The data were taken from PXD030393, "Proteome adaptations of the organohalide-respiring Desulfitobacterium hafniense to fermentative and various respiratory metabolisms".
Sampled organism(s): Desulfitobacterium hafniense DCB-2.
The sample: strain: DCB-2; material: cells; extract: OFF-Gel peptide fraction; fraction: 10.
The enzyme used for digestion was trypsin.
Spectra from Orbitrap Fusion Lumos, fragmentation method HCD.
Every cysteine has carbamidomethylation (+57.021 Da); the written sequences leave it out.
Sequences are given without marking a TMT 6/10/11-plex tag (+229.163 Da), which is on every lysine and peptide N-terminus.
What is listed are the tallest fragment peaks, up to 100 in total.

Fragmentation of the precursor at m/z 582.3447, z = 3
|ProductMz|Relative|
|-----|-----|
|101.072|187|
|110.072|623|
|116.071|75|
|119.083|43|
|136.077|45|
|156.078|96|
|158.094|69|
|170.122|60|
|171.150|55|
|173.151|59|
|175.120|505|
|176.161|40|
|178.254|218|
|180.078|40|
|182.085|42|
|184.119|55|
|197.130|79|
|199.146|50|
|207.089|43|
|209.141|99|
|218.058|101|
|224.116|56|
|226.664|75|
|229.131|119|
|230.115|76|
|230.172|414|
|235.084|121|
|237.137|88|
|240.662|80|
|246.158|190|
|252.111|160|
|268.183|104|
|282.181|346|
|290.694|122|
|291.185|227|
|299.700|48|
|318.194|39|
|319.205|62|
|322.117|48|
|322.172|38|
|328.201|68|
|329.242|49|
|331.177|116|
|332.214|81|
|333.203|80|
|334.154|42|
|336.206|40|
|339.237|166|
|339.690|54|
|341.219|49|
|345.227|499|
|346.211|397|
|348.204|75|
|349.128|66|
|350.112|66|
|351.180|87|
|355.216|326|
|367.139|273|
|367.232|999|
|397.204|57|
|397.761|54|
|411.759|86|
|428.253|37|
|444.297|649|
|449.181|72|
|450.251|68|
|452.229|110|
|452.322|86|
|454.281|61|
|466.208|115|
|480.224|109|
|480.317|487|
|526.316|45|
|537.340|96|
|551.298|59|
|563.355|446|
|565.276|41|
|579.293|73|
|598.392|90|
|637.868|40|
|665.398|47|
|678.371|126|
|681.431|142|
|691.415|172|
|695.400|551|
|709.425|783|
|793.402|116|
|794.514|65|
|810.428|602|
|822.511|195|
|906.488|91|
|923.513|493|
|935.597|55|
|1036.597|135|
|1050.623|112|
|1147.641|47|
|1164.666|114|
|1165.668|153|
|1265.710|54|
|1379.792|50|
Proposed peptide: HLTQILDNHVVAR
Match confidence: very high, 99%
Runners-up: n/a
Modifications: only the fixed ones
Formula: C74[13C]4H130N23[15N]O21
Monoisotopic mass: 1743.9947 Da
Error: +10.1 ppm
Share of listed intensity explained: 81%
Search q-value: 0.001
Protein: Diguanylate cyclase/phosphodiesterase with PAS/PAC sensor(S) (Dhaf_2313, B8FTB0)
Precursor neutral mass: 1744.012 Da
Explained peaks:
175.120  y1+
246.158  y2+
345.227  y3+
444.297  y4+
695.400  y6+
348.204  y6++
810.428  y7+
923.513  y8+
1036.597  y9+
1265.710  y11+
367.232  b1+
184.119  b1++
480.317  b2+
240.662  b2++
291.185  b3++
709.425  b4+
355.216  b4++
822.511  b5+
411.759  b5++
935.597  b6+
1050.623  b7+
1164.666  b8+
158.094  y1-NH3+
229.131  y2-NH3+
328.201  y3-NH3+
678.371  y6-NH3+
339.690  y6-NH3++
793.402  y7-NH3+
397.204  y7-NH3++
906.488  y8-NH3+
563.355  b3-H2O+
282.181  b3-H2O++
691.415  b4-H2O+
346.211  b4-H2O++
1147.641  b8-NH3+
339.237  a1+
452.322  a2+
681.431  a4+
794.514  a5+
171.150  int(VV-CO)
199.146  int(VV)
209.141  int(HV-CO)
224.116  int(NH-CO)
230.115  int(TQ)
237.137  int(HV)
252.111  int(NH)
336.206  int(HVV)
351.180  int(NHV)
367.139  int(DNH)
450.251  int(NHVV)
466.208  int(DNHV)
480.224  int(LDNH)
101.072  immonium Q
110.072  immonium H
230.172  whole tag
1165.668  b8+ isotope